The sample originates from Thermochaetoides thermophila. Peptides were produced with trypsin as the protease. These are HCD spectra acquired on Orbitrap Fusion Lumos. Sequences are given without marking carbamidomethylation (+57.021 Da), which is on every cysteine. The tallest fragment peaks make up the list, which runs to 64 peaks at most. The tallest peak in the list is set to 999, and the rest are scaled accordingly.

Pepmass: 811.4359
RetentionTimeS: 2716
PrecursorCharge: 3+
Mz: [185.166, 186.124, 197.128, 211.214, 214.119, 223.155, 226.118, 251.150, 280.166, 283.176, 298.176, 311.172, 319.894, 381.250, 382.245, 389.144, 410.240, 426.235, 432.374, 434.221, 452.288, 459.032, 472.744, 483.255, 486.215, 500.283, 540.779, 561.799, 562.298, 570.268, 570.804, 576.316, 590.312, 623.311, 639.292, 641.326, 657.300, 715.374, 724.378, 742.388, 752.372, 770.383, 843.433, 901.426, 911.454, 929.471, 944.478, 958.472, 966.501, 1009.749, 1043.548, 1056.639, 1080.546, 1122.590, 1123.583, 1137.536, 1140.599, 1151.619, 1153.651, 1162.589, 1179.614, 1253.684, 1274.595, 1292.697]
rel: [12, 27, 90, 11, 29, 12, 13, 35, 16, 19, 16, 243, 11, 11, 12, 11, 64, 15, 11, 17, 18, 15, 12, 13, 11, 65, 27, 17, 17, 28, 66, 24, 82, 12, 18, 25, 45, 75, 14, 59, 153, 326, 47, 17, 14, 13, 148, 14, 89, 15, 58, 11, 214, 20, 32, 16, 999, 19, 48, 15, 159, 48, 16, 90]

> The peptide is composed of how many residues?
Number of residues: 22.

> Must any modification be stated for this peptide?
Modifications to report: none.

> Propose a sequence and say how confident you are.
HLGFDSIPVNVIPVTQSQPVER (prob. 99%)

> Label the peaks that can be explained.
1140.599 → y10+
770.383 → b7+
311.172 → internal-PVN
1080.546 → b10+
1179.614 → b11+
752.372 → b7-H2O+
944.478 → y8+
1292.697 → b12+
197.128 → internal-PV
966.501 → b9+
590.312 → b11++
715.374 → y6+
570.804 → y10++
500.283 → y4+
410.240 → internal-PVNV
742.388 → a7+
1043.548 → y9+
1253.684 → y11+
843.433 → y7+
657.300 → b6+
251.150 → b2+
1123.583 → y10-NH3+
214.119 → internal-VN
570.268 → b5+
186.124 → internal-VN-CO
540.779 → b10++
641.326 → internal-PVTQSQ
1122.590 → y10-H2O+
1151.619 → a11+
639.292 → b6-H2O+
434.221 → b8++
562.298 → y10-H2O++ iso1
561.799 → y10-H2O++
298.176 → internal-SIP
280.166 → internal-SIP-H2O
1162.589 → b11-NH3+
426.235 → internal-PVTQ
226.118 → internal-QP
483.255 → y4-NH3+
472.744 → y8++
223.155 → a2+

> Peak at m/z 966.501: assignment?
The peak at m/z 966.501 is assigned to b9+, which represents the first 9 residues (HLGFDSIPV), charge 1+.

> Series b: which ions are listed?
b2, b5, b6, b7, b8, b9, b10, b11 and b12.

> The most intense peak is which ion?
m/z 1140.599 corresponds to y10+, i.e. the last 10 residues (PVTQSQPVER), charge 1+.

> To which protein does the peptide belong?
40S ribosomal protein S17-like protein (CTHT_0037790, G0S871, Chaetomium thermophilum), residues 114 to 135.